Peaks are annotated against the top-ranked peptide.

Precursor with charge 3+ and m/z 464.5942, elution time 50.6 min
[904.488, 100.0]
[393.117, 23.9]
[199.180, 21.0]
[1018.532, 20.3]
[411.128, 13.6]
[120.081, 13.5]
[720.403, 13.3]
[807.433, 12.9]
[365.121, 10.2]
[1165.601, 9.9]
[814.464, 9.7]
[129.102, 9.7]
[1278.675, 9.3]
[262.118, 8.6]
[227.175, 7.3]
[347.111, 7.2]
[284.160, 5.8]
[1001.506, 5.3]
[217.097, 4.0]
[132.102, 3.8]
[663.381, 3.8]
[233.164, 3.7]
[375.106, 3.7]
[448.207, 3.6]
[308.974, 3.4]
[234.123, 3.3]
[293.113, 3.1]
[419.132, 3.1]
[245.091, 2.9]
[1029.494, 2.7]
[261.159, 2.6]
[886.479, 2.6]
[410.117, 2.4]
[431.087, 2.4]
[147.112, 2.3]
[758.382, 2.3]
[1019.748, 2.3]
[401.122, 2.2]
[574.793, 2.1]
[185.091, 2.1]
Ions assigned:
| m/z | ion |
|---|---|
| 120.081 | imm. F |
| 129.102 | y1-H2O |
| 147.112 | y1 |
| 185.091 | internal-PS |
| 199.180 | a2 |
| 227.175 | b2 |
| 233.164 | internal-LF-CO |
| 234.123 | internal-FN-CO |
| 261.159 | internal-LF |
| 262.118 | internal-FN |
| 574.793 | y10-NH3^2 |
| 663.381 | y5 |
| 720.403 | y6 |
| 807.433 | y7 |
| 886.479 | y8-H2O |
| 904.488 | y8 |
| 1001.506 | y9-NH3 |
| 1018.532 | y9 |
| 1165.601 | y10 |
| 1278.675 | y11 |
What it could be:
1. LLFNPSGPYQKK: 99%
Chemical formula: C66H102N16O17; Precursor mass error: -0.1 ppm; Intensity explained: 69%; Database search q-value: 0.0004; Species: Homo sapiens; Observed mass: 1390.761 Da; Residues the ladder does not order: P8-K11

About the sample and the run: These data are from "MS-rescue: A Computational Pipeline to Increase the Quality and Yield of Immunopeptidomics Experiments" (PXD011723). Organism(s): Homo sapiens. Enzyme: none (no digestion step). These spectra were measured on Orbitrap Fusion Lumos.